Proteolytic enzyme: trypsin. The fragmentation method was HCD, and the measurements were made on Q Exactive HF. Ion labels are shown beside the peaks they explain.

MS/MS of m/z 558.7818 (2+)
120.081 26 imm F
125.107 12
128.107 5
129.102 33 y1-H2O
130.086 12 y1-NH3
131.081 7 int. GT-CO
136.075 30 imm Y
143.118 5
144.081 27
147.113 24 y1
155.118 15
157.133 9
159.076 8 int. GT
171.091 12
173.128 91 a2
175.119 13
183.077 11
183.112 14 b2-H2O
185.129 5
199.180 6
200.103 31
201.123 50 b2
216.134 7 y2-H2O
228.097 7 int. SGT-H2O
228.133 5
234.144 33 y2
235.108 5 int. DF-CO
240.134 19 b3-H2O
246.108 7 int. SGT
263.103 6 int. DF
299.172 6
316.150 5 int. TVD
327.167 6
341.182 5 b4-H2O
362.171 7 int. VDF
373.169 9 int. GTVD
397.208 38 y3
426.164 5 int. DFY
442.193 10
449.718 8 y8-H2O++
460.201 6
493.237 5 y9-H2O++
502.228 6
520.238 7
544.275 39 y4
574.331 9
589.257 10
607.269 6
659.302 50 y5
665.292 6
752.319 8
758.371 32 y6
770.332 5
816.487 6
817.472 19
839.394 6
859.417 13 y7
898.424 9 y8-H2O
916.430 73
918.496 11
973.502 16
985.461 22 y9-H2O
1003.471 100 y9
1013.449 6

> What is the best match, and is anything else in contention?
LSGTVDFYSK - 0.99

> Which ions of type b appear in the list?
b2.

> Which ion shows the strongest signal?
m/z 1003.471, ion y9, the last 9 residues (SGTVDFYSK), charge 1+.

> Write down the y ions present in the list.
y1, y2, y3, y4, y5, y6, y7 and y9.